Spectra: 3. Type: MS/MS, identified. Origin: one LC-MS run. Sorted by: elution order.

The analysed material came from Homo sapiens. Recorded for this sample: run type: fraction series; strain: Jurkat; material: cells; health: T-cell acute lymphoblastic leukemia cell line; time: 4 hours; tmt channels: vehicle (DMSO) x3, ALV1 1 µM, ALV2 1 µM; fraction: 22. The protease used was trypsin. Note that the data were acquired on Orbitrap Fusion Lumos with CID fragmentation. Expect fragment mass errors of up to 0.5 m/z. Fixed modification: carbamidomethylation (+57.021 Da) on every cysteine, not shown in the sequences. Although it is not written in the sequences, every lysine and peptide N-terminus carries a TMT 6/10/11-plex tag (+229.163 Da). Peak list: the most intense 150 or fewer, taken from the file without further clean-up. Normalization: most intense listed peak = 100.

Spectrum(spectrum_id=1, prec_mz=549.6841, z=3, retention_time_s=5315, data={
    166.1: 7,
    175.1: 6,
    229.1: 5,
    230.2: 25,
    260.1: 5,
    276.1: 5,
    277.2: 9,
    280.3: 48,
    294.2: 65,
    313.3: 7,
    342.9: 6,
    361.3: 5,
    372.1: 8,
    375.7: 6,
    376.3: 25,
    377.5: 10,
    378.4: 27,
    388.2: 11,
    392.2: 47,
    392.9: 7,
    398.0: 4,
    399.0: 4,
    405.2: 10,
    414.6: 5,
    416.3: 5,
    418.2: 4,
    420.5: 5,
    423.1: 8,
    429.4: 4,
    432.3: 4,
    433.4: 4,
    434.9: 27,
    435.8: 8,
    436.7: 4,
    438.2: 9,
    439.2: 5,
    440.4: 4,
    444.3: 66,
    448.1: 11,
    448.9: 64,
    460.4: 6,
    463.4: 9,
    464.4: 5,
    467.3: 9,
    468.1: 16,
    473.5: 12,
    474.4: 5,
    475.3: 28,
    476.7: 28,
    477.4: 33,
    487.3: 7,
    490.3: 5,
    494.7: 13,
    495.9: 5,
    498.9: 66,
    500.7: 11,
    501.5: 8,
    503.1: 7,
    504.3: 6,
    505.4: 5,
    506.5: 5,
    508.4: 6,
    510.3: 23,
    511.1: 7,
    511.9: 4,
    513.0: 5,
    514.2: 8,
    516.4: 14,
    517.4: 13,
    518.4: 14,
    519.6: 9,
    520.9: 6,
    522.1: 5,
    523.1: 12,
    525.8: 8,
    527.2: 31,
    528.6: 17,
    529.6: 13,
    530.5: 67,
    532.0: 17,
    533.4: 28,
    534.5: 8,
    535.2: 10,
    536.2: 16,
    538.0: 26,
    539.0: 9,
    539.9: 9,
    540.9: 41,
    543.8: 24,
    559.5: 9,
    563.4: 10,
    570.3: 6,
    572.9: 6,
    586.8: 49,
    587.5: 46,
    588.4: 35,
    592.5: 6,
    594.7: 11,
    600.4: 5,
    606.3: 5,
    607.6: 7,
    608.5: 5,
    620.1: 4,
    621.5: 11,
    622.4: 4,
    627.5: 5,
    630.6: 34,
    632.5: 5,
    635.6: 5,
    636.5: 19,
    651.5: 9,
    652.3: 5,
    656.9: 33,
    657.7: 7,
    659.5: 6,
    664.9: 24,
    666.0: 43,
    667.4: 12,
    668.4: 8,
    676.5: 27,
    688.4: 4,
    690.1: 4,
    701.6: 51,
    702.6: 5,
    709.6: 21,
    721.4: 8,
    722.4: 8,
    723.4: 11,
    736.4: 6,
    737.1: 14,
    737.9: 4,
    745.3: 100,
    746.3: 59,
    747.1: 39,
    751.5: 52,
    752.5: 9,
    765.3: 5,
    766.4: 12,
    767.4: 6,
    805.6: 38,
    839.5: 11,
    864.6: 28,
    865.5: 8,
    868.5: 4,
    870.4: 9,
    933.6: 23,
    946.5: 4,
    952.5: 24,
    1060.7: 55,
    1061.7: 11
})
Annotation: y1 175.1; b1^2 or y6^2 294.2; y7^2 376.3; y4 388.2; b4^2 448.9; y5 475.3; b5^2 530.5; parent-H2O^3 543.8; a1 559.5; b6^2 586.8; b1 587.5; b7^2 630.6; b8^2 666.0; b9^2 701.6; b10^2 737.1; y7 751.5; y7 M+1 752.5; y8 864.6; y8 M+1 865.5; y10 1060.7; y10 M+1 1061.7
Proposed peptide: KPVIYLSAAAR, probability 99%
Molecular formula: C71[13C]8H133N17[15N]2O18
Theoretical neutral mass: 1646.0285 Da
Backbone bonds with an ion: 9 of 10

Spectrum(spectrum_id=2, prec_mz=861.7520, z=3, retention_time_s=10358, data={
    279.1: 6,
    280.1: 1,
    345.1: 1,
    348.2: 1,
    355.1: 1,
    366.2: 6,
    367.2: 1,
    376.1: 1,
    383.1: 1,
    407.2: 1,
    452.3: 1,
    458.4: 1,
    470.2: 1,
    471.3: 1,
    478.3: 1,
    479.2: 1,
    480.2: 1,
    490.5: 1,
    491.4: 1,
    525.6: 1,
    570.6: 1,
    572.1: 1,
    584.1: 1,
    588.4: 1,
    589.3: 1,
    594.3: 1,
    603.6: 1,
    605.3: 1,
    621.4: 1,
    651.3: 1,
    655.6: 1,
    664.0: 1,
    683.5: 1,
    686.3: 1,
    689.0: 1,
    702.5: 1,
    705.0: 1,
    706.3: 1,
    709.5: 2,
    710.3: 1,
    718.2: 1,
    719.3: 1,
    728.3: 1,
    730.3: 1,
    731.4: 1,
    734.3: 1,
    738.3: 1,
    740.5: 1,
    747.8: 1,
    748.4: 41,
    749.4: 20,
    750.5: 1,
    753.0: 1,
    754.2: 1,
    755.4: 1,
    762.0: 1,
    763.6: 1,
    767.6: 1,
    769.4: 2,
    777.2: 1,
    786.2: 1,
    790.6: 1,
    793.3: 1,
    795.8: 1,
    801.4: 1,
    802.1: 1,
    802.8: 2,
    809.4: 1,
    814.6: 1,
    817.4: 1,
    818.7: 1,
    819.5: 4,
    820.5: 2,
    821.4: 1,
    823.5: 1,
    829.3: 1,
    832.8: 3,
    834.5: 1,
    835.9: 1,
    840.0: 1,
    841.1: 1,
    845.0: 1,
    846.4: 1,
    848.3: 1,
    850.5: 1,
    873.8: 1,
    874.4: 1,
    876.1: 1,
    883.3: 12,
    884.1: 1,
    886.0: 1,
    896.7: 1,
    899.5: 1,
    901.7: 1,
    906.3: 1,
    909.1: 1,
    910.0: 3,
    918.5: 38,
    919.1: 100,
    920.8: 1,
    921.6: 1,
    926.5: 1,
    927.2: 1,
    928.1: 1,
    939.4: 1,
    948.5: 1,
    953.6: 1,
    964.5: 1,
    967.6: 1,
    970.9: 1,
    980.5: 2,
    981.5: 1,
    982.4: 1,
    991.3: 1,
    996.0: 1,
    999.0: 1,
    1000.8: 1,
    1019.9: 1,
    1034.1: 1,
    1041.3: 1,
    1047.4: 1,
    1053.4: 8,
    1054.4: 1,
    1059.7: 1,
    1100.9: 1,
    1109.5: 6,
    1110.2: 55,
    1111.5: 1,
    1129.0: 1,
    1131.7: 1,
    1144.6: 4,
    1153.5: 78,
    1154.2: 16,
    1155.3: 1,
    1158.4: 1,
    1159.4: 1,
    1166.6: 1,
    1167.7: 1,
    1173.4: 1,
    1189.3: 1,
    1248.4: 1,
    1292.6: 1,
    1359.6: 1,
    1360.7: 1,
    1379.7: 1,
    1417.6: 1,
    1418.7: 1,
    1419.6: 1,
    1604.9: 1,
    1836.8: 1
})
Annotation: y2 279.1; y3 366.2; y3 M+1 367.2; y13^2 709.5; y7 748.4; y7 M+1 749.4; y8 819.5; y8 M+1 820.5; b11^2 832.8; b12^2 883.3; b13^2 918.5; b6 980.5; b6 M+1 981.5; b16^2 1053.4; b17^2 1109.5; b18^2 1153.5
Proposed peptide: NMITQYWPDRETAPGDISPY, probability 90%
Molecular formula: C113[13C]4H172N27[15N]O36S
Theoretical neutral mass: 2582.2314 Da
Backbone bonds with an ion: 8 of 19

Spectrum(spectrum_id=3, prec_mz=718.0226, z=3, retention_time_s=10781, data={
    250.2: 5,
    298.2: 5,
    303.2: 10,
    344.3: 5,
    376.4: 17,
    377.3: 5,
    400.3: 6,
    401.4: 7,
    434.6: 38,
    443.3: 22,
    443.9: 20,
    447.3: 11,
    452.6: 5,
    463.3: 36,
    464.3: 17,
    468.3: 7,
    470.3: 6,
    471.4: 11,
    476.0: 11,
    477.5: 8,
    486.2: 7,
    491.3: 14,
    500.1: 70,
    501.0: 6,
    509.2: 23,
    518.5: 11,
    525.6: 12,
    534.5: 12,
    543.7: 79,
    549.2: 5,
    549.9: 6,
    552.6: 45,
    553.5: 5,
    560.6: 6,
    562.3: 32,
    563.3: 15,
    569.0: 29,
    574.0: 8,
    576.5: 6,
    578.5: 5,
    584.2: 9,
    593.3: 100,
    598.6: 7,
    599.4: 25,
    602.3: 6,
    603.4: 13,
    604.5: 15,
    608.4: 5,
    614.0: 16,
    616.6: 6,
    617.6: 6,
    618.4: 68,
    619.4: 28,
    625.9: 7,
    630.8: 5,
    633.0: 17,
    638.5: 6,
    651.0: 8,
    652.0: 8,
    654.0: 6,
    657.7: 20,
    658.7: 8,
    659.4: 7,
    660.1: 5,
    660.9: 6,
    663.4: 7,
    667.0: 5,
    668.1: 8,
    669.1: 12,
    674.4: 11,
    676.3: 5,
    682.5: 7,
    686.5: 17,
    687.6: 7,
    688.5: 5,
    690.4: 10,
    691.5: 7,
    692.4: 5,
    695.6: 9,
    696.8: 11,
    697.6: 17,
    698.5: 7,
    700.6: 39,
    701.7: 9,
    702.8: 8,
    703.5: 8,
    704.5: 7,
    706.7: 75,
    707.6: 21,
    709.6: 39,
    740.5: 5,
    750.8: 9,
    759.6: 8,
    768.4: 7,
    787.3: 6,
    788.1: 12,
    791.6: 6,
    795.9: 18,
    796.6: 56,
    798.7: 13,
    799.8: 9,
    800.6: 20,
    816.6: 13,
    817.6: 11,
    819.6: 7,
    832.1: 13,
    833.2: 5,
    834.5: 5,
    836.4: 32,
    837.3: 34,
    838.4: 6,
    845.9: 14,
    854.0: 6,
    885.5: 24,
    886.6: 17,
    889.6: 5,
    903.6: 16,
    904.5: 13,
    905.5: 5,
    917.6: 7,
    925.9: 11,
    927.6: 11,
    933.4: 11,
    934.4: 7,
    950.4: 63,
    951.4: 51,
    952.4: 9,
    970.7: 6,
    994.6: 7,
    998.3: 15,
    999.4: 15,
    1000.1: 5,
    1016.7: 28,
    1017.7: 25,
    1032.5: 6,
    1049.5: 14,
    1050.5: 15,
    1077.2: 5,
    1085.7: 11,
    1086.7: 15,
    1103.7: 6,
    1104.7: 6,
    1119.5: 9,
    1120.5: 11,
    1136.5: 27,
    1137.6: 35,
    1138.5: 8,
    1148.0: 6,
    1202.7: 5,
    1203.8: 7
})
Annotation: y2 303.2; b2 400.3; y3 463.3; b3 471.4; b8-H2O^2 500.1; b8^2 509.2; y8^2 525.6; b9-H2O^2 543.7; b9^2 552.6; y4 562.3; y4 M+1 563.3; y9^2 569.0; b4 618.4; b4 M+1 619.4; y11^2 669.1; b13^2 795.9; b6 816.6; y6 836.4; b7 903.6; y7-NH3 or y16^2 933.4; y7 950.4; b8 1016.7; y8 1049.5; b9-H2O 1085.7; b9 1103.7; y9 1136.5; b10 1202.7
Proposed peptide: GIAFPTSISVNNCVCHF, probability 99%
Molecular formula: C92[13C]4H147N24[15N]O27S2
Theoretical neutral mass: 2151.0444 Da
Backbone bonds with an ion: 12 of 16